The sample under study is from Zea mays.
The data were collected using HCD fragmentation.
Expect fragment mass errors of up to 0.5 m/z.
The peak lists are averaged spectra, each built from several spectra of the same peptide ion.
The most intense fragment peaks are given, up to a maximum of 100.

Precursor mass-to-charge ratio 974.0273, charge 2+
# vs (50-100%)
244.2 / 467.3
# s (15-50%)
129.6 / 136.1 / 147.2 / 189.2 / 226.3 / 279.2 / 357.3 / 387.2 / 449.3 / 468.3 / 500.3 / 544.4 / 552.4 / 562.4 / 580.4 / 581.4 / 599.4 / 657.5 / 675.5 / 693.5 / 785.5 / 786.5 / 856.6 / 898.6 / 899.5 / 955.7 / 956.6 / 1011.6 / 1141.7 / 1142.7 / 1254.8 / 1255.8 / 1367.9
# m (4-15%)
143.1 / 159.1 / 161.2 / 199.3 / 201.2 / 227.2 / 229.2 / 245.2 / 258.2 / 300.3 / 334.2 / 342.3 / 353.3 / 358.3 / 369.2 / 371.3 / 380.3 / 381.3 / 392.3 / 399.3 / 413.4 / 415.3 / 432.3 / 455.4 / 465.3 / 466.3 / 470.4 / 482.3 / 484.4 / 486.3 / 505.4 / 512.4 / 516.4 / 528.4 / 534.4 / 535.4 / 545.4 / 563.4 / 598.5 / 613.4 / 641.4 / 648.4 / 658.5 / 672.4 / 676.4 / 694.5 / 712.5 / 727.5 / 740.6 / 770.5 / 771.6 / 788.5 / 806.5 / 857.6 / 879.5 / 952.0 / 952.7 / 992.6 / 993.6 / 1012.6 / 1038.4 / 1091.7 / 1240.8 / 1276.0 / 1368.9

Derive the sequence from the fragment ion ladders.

Given a precursor m/z of 974.0273 and a charge of 2+, the neutral mass equals 1946.040 Da.

y ladder from the C-terminus, baseline water + proton = 19.018:
y1 147.2: +128.2 = K/Q
y2 244.2: +97.0 = P
y3 357.3: +113.1 = L/I
y4 470.4: +113.1 = L/I
y5 598.5: +128.1 = K/Q
y6 727.5: +129.0 = E
y7 856.6: +129.1 = E
y8 955.7: +99.1 = V
y9 1141.7: +186.0 = W
y10 1254.8: +113.1 = L/I
y11 1367.9: +113.1 = L/I
From: last y ion; to: whole peptide (MH+); difference: 579.1 = a gap, left open

b series, read from the N-terminus, beginning at a proton (1.007):
b2 189.2: +188.2 = a gap that could be G + M, or S + T
b4 467.3: +278.1 = a gap that could be D + Y, or F + M, or M + M(+15.99)
b5 580.4: +113.1 = L/I
b6 693.5: +113.1 = L/I
b7 806.5: +113.0 = L/I
b8 992.6: +186.1 = W
b9 1091.7: +99.1 = V

Partial sequence: [188.2 Da][278.1 Da]LLLWVEE(K/Q)LLP(K/Q). Any L could be I.

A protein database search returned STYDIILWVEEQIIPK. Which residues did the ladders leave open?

ST weighs 188.080, for the gap of 188.2.
YD weighs 278.090, for the gap of 278.1.
Total: 1946.040 Da calculated, 1946.040 Da from the precursor.

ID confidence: 99%
Peak annotations: 136.1 (Imm-Y) | 147.2 (y1) | 159.1 (Imm-W) | 161.2 (a2) | 189.2 (b2) | 226.3 (y2-H2O) | 244.2 (y2) | 334.2 (b3-H2O) | 357.3 (y3) | 449.3 (b4-H2O) | 467.3 (b4) | 468.3 (b4 M+1) | 470.4 (y4) | 552.4 (a5) | 562.4 (b5-H2O) | 563.4 (b5-H2O M+1) | 580.4 (b5) | 581.4 (b5 M+1) | 598.5 (y5) | 675.5 (b6-H2O) | 693.5 (b6) | 694.5 (b6 M+1) | 727.5 (y6) | 788.5 (b7-H2O) | 806.5 (b7) | 856.6 (y7) | 857.6 (y7 M+1) | 955.7 (y8) | 956.6 (y8 M+1) | 992.6 (b8) | 1091.7 (b9) | 1141.7 (y9) | 1142.7 (y9 M+1) | 1254.8 (y10) | 1255.8 (y10 M+1) | 1367.9 (y11) | 1368.9 (y11 M+1)